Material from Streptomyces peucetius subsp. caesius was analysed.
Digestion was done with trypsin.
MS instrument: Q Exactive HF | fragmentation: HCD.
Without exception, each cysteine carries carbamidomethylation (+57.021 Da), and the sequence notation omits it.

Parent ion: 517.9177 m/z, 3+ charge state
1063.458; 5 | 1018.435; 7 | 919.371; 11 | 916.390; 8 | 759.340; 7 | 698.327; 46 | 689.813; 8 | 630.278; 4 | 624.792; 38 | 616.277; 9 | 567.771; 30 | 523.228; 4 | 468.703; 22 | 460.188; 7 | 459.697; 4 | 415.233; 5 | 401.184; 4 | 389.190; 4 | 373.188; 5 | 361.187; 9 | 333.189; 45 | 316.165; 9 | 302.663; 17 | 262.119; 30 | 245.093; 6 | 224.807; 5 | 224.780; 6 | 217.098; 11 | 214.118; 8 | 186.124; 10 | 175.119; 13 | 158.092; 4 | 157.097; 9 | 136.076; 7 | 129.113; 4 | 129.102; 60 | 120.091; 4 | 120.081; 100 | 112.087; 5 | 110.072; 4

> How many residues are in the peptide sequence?
14 amino acid residues.

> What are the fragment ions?
y1 +R at 175.119, y3 +TG at 333.189, y5++ +RD at 302.663, y8++ +CGD at 468.703, y10++ +VV at 567.771, y11++ +N at 624.792, y12++ +F at 698.327, b2 +GV at 157.097, y1-NH3 at 158.092, y3-NH3 at 316.165, y8-NH3 at 919.371, y8-H2O++ at 459.697, y8-NH3++ at 460.188, y9-NH3 at 1018.435, y11-NH3++ at 616.277, y12-NH3++ at 689.813, b4-NH3 at 401.184, a2 at 129.102, int NV-CO at 186.124, int NV at 214.118, int FN at 262.119, int VFN at 361.187, immonium R-NH3 at 112.087, immonium F at 120.081, immonium R at 129.113

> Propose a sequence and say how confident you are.
GVFNVVCGDRDTGR, probability 0.99

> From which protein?
Gamma-aminobutyraldehyde dehydrogenase (OGH68_26705, A0ABY6ICG6), residues 201 to 214.

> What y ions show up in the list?
y1, y3, y5, y8, y10, y11 and y12.

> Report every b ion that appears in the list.
b2.

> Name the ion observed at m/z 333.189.
m/z 333.189 is assigned as y3, that is, the last 3 residues (TGR), charge 1+.